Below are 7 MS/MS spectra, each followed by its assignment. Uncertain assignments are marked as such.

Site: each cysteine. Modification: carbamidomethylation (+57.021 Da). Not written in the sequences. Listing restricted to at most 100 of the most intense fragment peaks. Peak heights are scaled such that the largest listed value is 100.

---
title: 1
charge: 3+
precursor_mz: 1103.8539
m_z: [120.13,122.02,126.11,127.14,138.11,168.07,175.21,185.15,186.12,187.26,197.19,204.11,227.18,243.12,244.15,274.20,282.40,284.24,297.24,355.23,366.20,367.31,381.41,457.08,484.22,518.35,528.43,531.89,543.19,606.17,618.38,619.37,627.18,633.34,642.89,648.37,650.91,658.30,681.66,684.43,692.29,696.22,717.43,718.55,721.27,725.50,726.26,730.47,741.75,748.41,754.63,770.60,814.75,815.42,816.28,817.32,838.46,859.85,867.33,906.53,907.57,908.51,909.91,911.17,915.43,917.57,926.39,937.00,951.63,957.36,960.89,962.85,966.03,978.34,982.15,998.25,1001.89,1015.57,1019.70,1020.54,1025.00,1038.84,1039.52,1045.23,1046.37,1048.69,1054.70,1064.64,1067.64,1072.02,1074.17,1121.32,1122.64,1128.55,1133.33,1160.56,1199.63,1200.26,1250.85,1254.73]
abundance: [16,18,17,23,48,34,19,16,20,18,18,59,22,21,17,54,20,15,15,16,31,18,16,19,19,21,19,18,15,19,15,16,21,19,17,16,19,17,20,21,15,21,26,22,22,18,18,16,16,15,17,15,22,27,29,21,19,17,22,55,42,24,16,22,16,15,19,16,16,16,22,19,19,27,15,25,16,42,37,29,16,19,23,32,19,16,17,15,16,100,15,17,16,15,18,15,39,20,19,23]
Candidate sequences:
#1 VLS(+79.97)PLRS(+79.97)PPLIGSESAYESFLSADDKASGR	95%
Mods: phosphorylation on S3 and phosphorylation on S7; Calculated mass: 3308.5367 Da; Share of listed intensity explained: 15%; Cleavages seen: 7 of 29; Protein's organism: Homo sapiens
Ions assigned: immonium F = 120.13; y1 = 175.21; a2 = 185.15; y5 = 518.35; y6 = 633.34; b6-98 = 648.37; y7 = 748.41; b7-98 = 815.42; y9 = 906.53; b17-98(2+) = 915.43; y10 = 1019.70; y10 M+1 = 1020.54; y20(2+) = 1045.23; b10-98 = 1122.64

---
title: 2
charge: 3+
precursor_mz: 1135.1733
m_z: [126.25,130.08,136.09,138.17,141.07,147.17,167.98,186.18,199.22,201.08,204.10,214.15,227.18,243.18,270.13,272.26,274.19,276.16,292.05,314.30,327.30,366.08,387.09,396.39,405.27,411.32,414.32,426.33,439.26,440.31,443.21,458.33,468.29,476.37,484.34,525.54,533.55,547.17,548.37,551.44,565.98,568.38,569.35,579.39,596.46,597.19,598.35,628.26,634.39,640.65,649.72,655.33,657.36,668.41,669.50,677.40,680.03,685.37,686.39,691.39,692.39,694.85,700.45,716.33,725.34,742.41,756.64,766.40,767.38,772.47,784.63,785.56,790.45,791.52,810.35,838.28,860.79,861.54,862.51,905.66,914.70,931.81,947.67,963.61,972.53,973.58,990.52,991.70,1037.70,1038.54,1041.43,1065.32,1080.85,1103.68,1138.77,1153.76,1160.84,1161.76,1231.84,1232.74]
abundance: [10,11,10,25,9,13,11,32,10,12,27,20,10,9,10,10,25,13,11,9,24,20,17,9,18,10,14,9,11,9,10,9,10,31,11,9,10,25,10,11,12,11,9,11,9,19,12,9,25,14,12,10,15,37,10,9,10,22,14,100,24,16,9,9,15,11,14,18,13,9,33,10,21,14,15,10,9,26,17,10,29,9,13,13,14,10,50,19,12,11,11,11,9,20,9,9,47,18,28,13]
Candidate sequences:
#1 NVLSSLAVYAEDSEPES(+79.97)DGEAGIEAVGSAAEEK	55%
#2 NVLSSLAVYAEDS(+79.97)EPESDGEAGIEAVGSAAEEK	40%
Protein's organism: Homo sapiens
Ions assigned (top candidate): immonium Y = 136.09; y1 = 147.17; a2 = 186.18; b2 = 214.15; y2 = 276.16; b3 = 327.30; y3 = 405.27; b4 = 414.32; y4-18 = 458.33; y4 = 476.37; b5-17 = 484.34; b6-18 = 596.46; y6 = 634.39; b7-17 = 668.41; b7-17 M+1 = 669.50; y7 = 691.39; y7 M+1 = 692.39; y8-18 = 772.47; b8 = 784.63; b8 M+1 = 785.56; y8 = 790.45; y9 = 861.54; y9 M+1 = 862.51; b9 = 947.67; y19(2+) = 963.61; y10-18 = 972.53; y10-18 M+1 = 973.58; y10 = 990.52; y10 M+1 = 991.70; y11 = 1103.68; y12 = 1160.84; y12 M+1 = 1161.76; y13 = 1231.84; y13 M+1 = 1232.74

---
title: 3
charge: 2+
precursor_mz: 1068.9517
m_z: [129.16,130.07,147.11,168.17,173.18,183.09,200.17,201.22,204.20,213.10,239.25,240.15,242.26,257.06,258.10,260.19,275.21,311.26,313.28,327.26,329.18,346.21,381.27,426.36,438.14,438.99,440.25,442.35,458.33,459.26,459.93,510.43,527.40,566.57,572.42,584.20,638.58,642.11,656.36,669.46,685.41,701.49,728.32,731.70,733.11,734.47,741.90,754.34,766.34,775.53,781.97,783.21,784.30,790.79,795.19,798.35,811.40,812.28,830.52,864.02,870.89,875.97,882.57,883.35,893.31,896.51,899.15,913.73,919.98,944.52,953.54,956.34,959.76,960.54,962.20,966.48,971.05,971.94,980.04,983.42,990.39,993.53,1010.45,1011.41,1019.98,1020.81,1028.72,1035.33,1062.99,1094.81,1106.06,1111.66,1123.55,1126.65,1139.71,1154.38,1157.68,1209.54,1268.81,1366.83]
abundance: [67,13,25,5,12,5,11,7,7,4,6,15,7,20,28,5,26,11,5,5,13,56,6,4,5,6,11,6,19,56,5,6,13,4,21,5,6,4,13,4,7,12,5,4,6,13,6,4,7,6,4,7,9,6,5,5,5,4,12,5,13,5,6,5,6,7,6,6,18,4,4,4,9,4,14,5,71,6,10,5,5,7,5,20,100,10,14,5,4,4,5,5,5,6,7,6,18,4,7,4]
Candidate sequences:
#1 SLKES(+79.97)EQES(+79.97)EEEILAQK	99%
Mods: phosphorylation on S5 and phosphorylation on S9; Calculated mass: 2135.8913 Da; Share of listed intensity explained: 54%; Cleavages seen: 11 of 16; Protein's organism: Homo sapiens
Ions assigned: y1-18 = 129.16; y1 = 147.11; a2 = 173.18; b2-18 = 183.09; y2-17 = 258.10; y2 = 275.21; b3-18 = 311.26; b3 = 329.18; y3 = 346.21; b4-18 = 440.25; y4-17 = 442.35; b4 = 458.33; y4 = 459.26; b5-98 = 527.40; y5 = 572.42; b6-98 = 656.36; y6 = 701.49; b12-98(2+) = 734.47; b6 = 754.34; b7-98 = 784.30; y7 = 830.52; y15-98(2+) = 919.98; a8 = 983.42; b8 = 1011.41; parent-98(2+) = 1019.98; y9 = 1126.65; y10-98 = 1157.68; b10-98 = 1209.54

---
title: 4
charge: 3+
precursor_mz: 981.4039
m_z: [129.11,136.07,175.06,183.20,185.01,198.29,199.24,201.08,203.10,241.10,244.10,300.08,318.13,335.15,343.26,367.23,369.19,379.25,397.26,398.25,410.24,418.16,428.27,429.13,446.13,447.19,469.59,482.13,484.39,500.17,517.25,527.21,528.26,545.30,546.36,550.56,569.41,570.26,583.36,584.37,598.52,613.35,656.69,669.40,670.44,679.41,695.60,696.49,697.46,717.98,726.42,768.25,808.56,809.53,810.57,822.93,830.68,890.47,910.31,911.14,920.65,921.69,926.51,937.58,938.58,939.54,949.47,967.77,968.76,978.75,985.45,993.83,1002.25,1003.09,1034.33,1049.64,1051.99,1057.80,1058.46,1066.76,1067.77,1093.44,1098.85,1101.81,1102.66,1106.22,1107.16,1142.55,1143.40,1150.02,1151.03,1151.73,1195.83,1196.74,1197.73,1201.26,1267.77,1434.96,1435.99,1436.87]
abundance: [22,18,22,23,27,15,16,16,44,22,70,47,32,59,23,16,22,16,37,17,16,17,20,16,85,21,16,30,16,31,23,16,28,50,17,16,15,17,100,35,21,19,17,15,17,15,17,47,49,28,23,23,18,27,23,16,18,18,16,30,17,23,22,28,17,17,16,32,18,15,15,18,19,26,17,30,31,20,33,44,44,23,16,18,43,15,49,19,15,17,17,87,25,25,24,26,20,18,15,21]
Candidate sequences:
#1 DSDQVAQS(+79.97)DGEES(+79.97)PAAEEQLLGEHIK	99%
Mods: phosphorylation on S8 and phosphorylation on S13; Calculated mass: 2941.1904 Da; Share of listed intensity explained: 38%; Cleavages seen: 13 of 25; Protein's organism: Homo sapiens
Ions assigned: y1-18 = 129.11; a2 = 175.06; y3(2+) = 199.24; b2 = 203.10; b3-18 = 300.08; b3 = 318.13; y3-18 = 379.25; y3 = 397.26; a4 = 418.16; b4 = 446.13; b4 M+1 = 447.19; a5 = 517.25; b5-18 = 527.21; b5-17 = 528.26; b5 = 545.30; b5 M+1 = 546.36; y5 = 583.36; y5 M+1 = 584.37; y10(2+) = 598.52; y12(2+) = 669.40; y6-17 = 679.41; y6 = 696.49; y13(2+) = 717.98; y7 = 809.53; y8 = 937.58; y8 M+1 = 938.58; y18-98(2+) = 967.77; b10-98 = 985.45; y9-17 = 1049.64; b19-18(2+) = 1058.46; y9 = 1066.76

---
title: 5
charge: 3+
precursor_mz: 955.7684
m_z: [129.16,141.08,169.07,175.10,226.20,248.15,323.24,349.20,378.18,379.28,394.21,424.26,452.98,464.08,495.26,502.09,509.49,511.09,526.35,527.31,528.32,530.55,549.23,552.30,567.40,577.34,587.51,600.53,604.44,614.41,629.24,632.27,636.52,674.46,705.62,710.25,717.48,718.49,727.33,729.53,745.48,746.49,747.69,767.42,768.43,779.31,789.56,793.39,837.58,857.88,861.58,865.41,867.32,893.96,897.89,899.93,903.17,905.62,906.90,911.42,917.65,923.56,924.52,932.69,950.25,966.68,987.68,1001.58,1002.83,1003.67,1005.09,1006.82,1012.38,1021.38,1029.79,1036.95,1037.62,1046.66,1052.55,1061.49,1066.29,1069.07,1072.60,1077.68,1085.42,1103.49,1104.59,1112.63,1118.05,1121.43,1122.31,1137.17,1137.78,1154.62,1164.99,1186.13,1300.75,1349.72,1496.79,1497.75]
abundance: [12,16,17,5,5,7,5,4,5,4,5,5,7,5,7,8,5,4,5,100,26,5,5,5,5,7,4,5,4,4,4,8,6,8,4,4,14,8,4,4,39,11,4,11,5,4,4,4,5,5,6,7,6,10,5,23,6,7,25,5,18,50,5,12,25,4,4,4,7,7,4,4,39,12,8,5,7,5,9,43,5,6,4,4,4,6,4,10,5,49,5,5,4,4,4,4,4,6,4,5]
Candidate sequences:
#1 APPQTHLPSGASSGTGSASATHGGGS(+79.97)PPGTR	99%
Mods: phosphorylation on S26; Calculated mass: 2864.2839 Da; Share of listed intensity explained: 49%; Cleavages seen: 12 of 30; Protein's organism: Homo sapiens
Ions assigned: a2 = 141.08; b2 = 169.07; y1 = 175.10; b4 = 394.21; b5 = 495.26; y5 = 527.31; y5 M+1 = 528.32; b6 = 632.27; a7 = 717.48; b7 = 745.48; b7 M+1 = 746.49; y9-98 or b17(2+) = 767.42; y17(2+) = 789.56; y9 = 865.41; y29-18(3+) = 893.96; y29(3+) = 899.93; parent-98(3+) = 923.56; b21(2+) = 932.69; y23(2+) = 1012.38; y11-18 = 1085.42; y11 = 1103.49; y11 M+1 = 1104.59; b26-98(2+) = 1121.43; y26-98(2+) = 1137.17; y26(2+) = 1186.13

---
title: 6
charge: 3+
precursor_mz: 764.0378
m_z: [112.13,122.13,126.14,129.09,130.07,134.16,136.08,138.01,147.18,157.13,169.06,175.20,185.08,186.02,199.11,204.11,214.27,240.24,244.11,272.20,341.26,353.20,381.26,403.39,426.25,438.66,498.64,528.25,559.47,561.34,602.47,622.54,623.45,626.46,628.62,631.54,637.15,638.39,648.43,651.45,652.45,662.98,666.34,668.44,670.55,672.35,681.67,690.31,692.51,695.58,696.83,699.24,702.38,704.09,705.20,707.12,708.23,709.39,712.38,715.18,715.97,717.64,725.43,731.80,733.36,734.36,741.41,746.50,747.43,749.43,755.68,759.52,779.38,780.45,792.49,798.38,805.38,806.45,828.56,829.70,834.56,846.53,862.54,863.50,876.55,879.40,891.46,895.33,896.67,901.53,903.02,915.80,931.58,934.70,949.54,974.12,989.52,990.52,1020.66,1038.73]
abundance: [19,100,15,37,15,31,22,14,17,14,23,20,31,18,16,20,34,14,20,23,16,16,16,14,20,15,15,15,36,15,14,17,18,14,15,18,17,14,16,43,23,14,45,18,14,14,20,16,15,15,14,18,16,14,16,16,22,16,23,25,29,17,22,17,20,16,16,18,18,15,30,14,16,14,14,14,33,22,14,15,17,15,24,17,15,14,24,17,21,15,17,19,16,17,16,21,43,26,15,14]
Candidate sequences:
#1 SRSPS(+79.97)PSPLPSPASGPGPGAPGPR	55%
#2 SRSPSPS(+79.97)PLPSPASGPGPGAPGPR	25%
#3 SRS(+79.97)PSPSPLPSPASGPGPGAPGPR	15%
Protein's organism: Homo sapiens
Ions assigned (top candidate): y1 = 175.20; b2 = 244.11; y2 = 272.20; b7-98(2+) = 341.26; y4 = 426.25; y13(2+) = 559.47; b13-98(2+) = 622.54; y7 = 651.45; y7 M+1 = 652.45; b14-98(2+) = 666.34; b7 = 779.38; y9 = 805.38; y9 M+1 = 806.45; y10 = 862.54; y11 = 949.54; b9 = 989.52; b9 M+1 = 990.52; y12 = 1020.66

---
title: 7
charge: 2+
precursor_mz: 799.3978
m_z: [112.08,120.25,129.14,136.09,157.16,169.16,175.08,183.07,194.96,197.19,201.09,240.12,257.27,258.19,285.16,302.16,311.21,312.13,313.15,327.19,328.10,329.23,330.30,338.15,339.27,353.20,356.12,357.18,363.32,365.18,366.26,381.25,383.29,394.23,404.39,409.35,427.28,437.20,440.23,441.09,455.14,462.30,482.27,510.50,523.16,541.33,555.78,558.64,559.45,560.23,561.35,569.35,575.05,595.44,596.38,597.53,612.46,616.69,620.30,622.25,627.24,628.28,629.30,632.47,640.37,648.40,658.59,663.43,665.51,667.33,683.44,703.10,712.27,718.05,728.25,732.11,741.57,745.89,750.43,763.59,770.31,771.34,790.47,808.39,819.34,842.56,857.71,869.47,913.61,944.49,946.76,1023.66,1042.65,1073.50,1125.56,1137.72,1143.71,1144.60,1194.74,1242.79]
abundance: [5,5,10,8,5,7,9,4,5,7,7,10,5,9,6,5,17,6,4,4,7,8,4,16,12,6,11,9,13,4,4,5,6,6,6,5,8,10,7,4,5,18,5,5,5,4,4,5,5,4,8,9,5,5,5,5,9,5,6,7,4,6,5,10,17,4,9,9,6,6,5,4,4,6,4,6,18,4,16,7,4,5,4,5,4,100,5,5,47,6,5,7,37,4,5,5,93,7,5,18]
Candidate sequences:
#1 SS(+79.97)TVTEAPIAVVTSR	50%
#2 S(+79.97)STVTEAPIAVVTSR	45%
Protein's organism: Homo sapiens
Ions assigned (top candidate): y1 = 175.08; b3-98 = 258.19; a3 = 328.10; b3-18 = 338.15; b3 = 356.12; y3 = 363.32; a4 = 427.28; b4-18 = 437.20; b4 = 455.14; y4 = 462.30; y5 = 561.35; y6 = 632.47; b6-18 = 667.33; parent-98(2+) = 750.43; y8 = 842.56; y9 = 913.61; y10 = 1042.65; b12-98 = 1137.72; y11 = 1143.71; y11 M+1 = 1144.60; y12 = 1242.79

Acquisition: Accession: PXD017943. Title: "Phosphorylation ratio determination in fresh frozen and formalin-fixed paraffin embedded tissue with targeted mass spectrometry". Sample species: Homo sapiens. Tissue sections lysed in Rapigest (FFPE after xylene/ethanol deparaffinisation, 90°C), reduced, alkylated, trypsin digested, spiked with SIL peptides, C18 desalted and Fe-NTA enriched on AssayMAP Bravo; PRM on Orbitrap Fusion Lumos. Acquisition was done on Orbitrap Fusion Lumos. Fragment masses are of low resolution, good to about 0.5 m/z.